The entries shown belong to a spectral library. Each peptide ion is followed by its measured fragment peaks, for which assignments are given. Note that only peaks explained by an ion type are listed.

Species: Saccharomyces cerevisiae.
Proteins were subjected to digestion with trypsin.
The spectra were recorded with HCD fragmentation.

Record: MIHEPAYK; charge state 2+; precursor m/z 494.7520
• mz[104.053]=34 = imm(M)
• mz[110.072]=91 = imm(H)
• mz[129.103]=98 = y1-18
• mz[130.087]=58 = y1-17
• mz[136.076]=56 = imm(Y)
• mz[147.113]=58 = y1
• mz[169.097]=14 = PA internal
• mz[217.138]=100 = a2
• mz[239.116]=13 = HE-28 internal
• mz[245.133]=7 = b2
• mz[249.100]=11 = HE-18 internal
• mz[267.110]=58 = HE internal
• mz[310.178]=26 = y2
• mz[332.162]=13 = PAY internal
• mz[372.689]=65 = y6^2+
• mz[382.193]=33 = b3
• mz[435.200]=15 = HEPA internal
• mz[478.269]=94 = y4
• mz[511.233]=16 = b4
• mz[589.299]=27 = y5-18
• mz[607.313]=20 = y5
• mz[679.319]=11 = b6
• mz[744.371]=45 = y6
• mz[857.456]=10 = y7
Certainty: 99%

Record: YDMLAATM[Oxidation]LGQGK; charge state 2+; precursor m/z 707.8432
• mz[101.071]=11 = imm(Q)
• mz[104.053]=53 = imm(M)
• mz[129.103]=14 = y1-18
• mz[130.087]=6 = y1-17
• mz[136.076]=54 = imm(Y)
• mz[143.119]=4 = LG-28 internal
• mz[147.114]=8 = y1
• mz[157.135]=3 = LA-28 internal
• mz[171.114]=3 = LG internal
• mz[185.129]=5 = LA internal
• mz[186.089]=4 = GQ internal
• mz[186.125]=5 = y2-18
• mz[204.135]=18 = y2
• mz[217.138]=21 = ML-28 internal
• mz[219.081]=4 = DM-28 internal
• mz[233.133]=5 = M[Oxidation]L-28 internal
• mz[245.133]=12 = ML internal
• mz[247.077]=6 = DM internal
• mz[249.093]=3 = TM[Oxidation] internal
• mz[251.103]=25 = a2
• mz[261.130]=3 = M[Oxidation]L internal
• mz[279.099]=100 = b2
• mz[314.186]=5 = y3-18
• mz[315.171]=7 = y3-17
• mz[332.196]=6 = y3
• mz[360.159]=12 = DML internal
• mz[389.215]=34 = y4
• mz[392.126]=4 = b3-18
• mz[410.140]=35 = b3
• mz[419.195]=3 = TM[Oxidation]LG internal
• mz[431.200]=6 = DMLA internal
• mz[502.300]=21 = y5
• mz[585.340]=7 = y6-64
• mz[649.342]=11 = y6
• mz[686.386]=16 = y7-64
• mz[750.386]=26 = y7
• mz[757.425]=25 = y8-64
• mz[803.411]=6 = y8-18
• mz[804.405]=5 = y8-17
• mz[821.420]=39 = y8
• mz[828.464]=48 = y9-64
• mz[874.456]=6 = y9-18
• mz[875.446]=4 = y9-17
• mz[892.460]=58 = y9
• mz[1005.549]=19 = y10
• mz[1136.596]=5 = y11
• mz[1251.610]=6 = y12
Certainty: 99%

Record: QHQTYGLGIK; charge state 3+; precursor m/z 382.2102
• mz[101.072]=7 = a1
• mz[110.072]=12 = imm(H)
• mz[129.103]=24 = y1-18
• mz[130.087]=22 = y1-17
• mz[136.076]=100 = imm(Y)
• mz[143.118]=28 = GL-28 internal
• mz[147.113]=41 = y1
• mz[159.114]=6 = y3^2+
• mz[171.114]=9 = GL internal
• mz[228.135]=12 = GLG internal
• mz[239.117]=3 = b4-18^2+
• mz[249.097]=20 = b2-17
• mz[260.198]=6 = y2
• mz[266.127]=9 = b2
• mz[317.220]=21 = y3
• mz[377.159]=14 = b3-17
• mz[394.185]=4 = b3
• mz[430.304]=3 = y4
• mz[477.221]=6 = b4-18
• mz[487.327]=24 = y5
• mz[495.233]=3 = b4
Certainty: 99%

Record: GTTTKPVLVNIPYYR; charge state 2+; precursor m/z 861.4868
• mz[158.093]=6 = y1-17
• mz[159.077]=12 = b2
• mz[175.120]=45 = y1
• mz[242.115]=19 = b3-18
• mz[343.164]=34 = b4-18
• mz[598.300]=17 = y4
• mz[711.385]=11 = y5
• mz[825.430]=11 = y6
• mz[924.497]=11 = y7
• mz[1233.711]=100 = y10
Certainty: 99%